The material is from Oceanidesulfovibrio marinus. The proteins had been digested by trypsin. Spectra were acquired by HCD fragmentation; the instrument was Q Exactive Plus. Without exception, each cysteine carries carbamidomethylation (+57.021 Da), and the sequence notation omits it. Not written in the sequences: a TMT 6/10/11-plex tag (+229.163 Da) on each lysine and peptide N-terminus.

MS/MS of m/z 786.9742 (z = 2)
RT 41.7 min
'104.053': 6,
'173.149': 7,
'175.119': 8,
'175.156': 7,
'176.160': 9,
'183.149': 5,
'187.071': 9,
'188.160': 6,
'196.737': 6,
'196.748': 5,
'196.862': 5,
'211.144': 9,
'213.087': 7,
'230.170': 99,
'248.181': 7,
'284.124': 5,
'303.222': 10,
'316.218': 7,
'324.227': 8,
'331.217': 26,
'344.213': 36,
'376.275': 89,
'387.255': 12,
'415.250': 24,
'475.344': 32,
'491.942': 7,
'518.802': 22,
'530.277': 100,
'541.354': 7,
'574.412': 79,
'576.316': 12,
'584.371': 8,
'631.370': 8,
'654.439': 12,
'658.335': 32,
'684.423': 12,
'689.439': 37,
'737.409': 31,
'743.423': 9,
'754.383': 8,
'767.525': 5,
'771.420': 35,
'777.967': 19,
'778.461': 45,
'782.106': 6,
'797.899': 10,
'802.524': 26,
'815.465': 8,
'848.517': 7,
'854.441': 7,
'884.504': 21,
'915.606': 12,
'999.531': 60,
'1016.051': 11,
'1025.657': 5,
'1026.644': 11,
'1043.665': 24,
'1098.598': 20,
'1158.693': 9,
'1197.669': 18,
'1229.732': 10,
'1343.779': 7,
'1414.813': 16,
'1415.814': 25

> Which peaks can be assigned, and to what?
187.07 = internal AD; 230.17 = tag ion; 316.22 = a1; 344.21 = b1; 376.28 = y1; 387.26 = a2; 415.25 = b2; 475.34 = y2; 530.28 = b3; 574.41 = y3; 658.34 = b4; 689.44 = y4; 743.42 = a5; 771.42 = b5; 777.97 = precursor-18^2+; 778.46 = precursor-17^2+; 802.52 = y5; 884.50 = b6; 915.61 = y6; 999.53 = b7; 1025.66 = y7-18; 1026.64 = y7-17; 1043.67 = y7; 1098.60 = b8; 1158.69 = y8; 1197.67 = b9; 1229.73 = y9

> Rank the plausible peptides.
  NADQLIDVVK: near certain

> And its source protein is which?
Malate dehydrogenase (E8L03_13145, A0ABX6NGR0), residues 115 to 124.

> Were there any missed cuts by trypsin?
Zero missed sites.